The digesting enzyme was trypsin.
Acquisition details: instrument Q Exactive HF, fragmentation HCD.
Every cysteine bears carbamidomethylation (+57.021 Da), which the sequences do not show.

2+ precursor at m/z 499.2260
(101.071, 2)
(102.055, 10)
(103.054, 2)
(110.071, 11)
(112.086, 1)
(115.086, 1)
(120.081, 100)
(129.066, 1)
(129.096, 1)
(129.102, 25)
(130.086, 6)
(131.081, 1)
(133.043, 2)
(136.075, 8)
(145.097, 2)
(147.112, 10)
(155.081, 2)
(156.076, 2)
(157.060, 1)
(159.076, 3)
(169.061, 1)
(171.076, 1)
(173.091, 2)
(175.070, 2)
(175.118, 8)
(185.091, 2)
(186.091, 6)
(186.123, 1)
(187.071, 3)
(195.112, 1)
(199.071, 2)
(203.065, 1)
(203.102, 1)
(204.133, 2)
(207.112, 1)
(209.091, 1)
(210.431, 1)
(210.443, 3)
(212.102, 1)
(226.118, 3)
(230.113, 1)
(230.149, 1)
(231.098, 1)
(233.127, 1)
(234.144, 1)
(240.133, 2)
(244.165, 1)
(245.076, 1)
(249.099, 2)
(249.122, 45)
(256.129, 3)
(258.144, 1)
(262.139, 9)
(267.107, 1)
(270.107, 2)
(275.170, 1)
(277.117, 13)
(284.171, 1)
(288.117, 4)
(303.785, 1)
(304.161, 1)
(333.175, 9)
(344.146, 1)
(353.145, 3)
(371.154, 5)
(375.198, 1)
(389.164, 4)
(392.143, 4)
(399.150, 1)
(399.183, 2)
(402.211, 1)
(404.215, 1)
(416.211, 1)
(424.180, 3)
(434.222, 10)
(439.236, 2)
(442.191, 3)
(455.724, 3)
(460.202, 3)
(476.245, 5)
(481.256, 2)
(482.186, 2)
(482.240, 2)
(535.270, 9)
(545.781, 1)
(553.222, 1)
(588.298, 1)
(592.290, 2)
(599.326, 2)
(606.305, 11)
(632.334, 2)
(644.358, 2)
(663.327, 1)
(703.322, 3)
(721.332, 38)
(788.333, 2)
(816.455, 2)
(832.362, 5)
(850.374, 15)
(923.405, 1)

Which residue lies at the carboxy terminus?
K, that is, lysine.

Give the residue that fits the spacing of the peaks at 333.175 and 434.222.
The distance between the peaks is 101.047, which fits the residue mass of threonine (T), 101.048.

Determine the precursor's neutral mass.
996.437 Da, which is the difference m/z − 1.00728 multiplied by 2.

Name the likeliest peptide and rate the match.
#1 FEDATTADK [99%]

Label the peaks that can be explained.
  147.112 y1
  262.139 y2
  333.175 y3
  434.222 y4
  535.270 y5
  606.305 y6
  721.332 y7
  850.374 y8
  277.117 b2
  392.143 b3
  129.102 y1-H2O
  130.086 y1-NH3
  416.211 y4-H2O
  588.298 y6-H2O
  703.322 y7-H2O
  832.362 y8-H2O
  249.122 a2
  145.097 int. AT-CO
  155.081 int. AT-H2O
  159.076 int. DA-CO
  173.091 int. AT
  185.091 int. TT-H2O
  187.071 int. DA
  203.102 int. TT
  245.076 int. ED
  270.107 int. DAT-H2O
  288.117 int. DAT
  389.164 int. DATT
  102.055 immonium E
  120.081 immonium F

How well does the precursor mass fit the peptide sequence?
The expected m/z is 499.2273, making the error -2.6 ppm.

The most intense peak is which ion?
Ion immonium F is the peak at m/z 120.081: the immonium ion of phenylalanine.

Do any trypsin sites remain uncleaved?
No site was missed.